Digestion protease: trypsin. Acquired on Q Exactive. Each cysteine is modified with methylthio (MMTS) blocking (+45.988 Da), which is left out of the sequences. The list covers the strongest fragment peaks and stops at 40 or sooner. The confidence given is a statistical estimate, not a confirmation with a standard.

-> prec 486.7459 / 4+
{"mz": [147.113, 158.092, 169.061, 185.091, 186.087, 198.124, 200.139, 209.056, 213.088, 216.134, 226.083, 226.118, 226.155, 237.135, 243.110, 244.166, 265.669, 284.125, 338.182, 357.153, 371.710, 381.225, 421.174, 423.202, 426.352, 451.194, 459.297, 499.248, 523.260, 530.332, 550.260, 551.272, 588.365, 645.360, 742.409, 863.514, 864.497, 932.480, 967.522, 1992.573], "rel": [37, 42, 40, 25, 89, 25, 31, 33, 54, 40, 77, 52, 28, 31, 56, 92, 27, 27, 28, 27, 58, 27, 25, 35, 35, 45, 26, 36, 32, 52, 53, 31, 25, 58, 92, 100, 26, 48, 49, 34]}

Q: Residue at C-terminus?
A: K, that is, lysine.

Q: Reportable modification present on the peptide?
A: No modifications to list.

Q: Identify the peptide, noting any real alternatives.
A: NQNAPDTHVPQPDASKPK (confident, 99%)

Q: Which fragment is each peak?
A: [(147.11, "y1"), (226.08, "b2-NH3"), (226.16, "y2-H2O"), (243.11, "b2"), (244.17, "y2"), (265.67, "y5^2"), (284.13, "internal APD"), (338.18, "internal THV"), (357.15, "b3"), (371.71, "y7^2"), (451.19, "internal PDTH"), (459.30, "y4"), (530.33, "y5"), (550.26, "internal PDTHV"), (645.36, "y6"), (742.41, "y7"), (967.52, "y9")]

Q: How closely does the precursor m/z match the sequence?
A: That is an error of +2.5 ppm, since the calculated m/z is 486.7447.

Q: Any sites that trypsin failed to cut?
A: Missed sites: 0.

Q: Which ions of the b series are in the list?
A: b2 and b3.